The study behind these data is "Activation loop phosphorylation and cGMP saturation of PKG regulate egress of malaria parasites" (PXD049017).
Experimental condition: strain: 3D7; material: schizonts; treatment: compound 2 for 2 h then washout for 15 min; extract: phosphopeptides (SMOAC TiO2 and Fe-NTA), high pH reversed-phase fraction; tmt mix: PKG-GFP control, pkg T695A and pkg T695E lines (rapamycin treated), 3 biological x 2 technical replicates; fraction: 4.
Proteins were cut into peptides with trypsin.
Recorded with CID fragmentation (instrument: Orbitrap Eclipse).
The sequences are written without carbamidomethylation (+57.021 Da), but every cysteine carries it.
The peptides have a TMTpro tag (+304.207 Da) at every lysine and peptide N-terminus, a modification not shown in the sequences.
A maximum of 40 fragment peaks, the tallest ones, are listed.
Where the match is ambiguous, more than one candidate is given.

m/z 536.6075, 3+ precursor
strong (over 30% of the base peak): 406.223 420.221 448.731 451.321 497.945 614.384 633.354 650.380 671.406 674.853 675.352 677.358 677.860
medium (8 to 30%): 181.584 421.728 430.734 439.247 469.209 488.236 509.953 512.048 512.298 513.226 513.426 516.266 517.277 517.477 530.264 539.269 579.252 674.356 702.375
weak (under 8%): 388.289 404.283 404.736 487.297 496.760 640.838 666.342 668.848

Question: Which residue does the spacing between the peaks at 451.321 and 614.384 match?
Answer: Observed difference: 163.063. Matching residue: tyrosine (Y). Residue mass: 163.063.

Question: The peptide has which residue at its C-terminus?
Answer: K, that is, lysine.

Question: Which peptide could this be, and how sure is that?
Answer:
- VNDS(ph)HGYK, near certain

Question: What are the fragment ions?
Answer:
404.283,b1
404.736,y4(2+)
420.221,b5-H3PO4(2+)
439.247,y5-H3PO4(2+)
448.731,b6-H3PO4(2+)
451.321,y1
469.209,b5(2+)
488.236,y5(2+)
496.760,y6-H3PO4(2+)
530.264,b7-H3PO4(2+)
579.252,b7(2+)
614.384,y2
633.354,b3
671.406,y3
702.375,b4-H3PO4

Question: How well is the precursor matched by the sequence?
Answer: Theory gives m/z 536.6073; the error is then +0.3 ppm.

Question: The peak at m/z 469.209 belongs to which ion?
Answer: The peak at m/z 469.209 belongs to b5(2+), i.e. the first 5 residues (VNDSH), charge 2+.

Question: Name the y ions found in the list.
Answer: y1, y2, y3, y4 and y5.